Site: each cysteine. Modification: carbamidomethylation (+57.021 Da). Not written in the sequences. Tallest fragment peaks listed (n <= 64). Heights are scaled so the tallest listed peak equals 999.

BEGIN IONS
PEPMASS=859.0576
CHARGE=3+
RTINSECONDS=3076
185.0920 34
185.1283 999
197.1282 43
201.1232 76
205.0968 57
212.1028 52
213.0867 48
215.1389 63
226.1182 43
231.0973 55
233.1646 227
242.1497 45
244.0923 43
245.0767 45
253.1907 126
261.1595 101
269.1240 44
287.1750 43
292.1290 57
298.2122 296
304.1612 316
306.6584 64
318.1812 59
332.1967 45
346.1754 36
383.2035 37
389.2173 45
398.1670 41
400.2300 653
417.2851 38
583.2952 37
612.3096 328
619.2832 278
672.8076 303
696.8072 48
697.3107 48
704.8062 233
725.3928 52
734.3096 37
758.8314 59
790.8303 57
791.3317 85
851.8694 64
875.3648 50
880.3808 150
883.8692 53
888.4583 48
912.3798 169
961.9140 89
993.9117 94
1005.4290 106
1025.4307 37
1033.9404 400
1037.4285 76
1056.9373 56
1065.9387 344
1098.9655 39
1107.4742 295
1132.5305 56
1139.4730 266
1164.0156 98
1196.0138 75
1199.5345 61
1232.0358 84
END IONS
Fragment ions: 185.1283: b2, 205.0968: internal FG, 233.1646: internal LF-CO, 261.1595: internal LF, 292.1290: internal FGS, 298.2122: b3, 304.1612: y2, 318.1812: internal LFG, 332.1967: internal ALF, 389.2173: internal ALFG, 619.2832: y4, 672.8076: y10-CH4SO++, 704.8062: y10++, 734.3096: y5, 758.8314: y12-CH4SO++, 790.8303: y12++, 791.3317: y12++ M+1, 851.8694: y13-CH4SO++, 875.3648: y13-NH3++, 880.3808: y14-CH4SO++, 883.8692: y13++, 912.3798: y14++, 961.9140: y15-CH4SO++, 993.9117: y15++, 1033.9404: y17-CH4SO++, 1056.9373: y17-H2O++, 1065.9387: y17++, 1107.4742: y18-CH4SO++, 1139.4730: y18++, 1164.0156: y19-CH4SO++, 1196.0138: y19++
Assignment: IALFGSYGWGDGQWM[Oxidation]RDWEER, fairly high
PTMs: oxidation on M15; Precursor mass error: +4.8 ppm; Intensity explained: 67%; Backbone bonds with an ion: 11 of 20; Observed mass: 2574.151 Da; Residues whose order the peaks leave open: I1-A2, G5-S6, G10-D11, G12-R16, W18-E19, E20-R21

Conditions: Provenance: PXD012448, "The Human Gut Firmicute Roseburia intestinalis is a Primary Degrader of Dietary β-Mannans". Taxon: Roseburia intestinalis L1-82. Experimental condition: strain: L1-82; genome: PRJNA30005; medium: YCFA with 0.5% glucose; time: mid-exponential phase. Protein cleavage by trypsin. For these measurements the instrument was Q Exactive and fragmentation was done by HCD.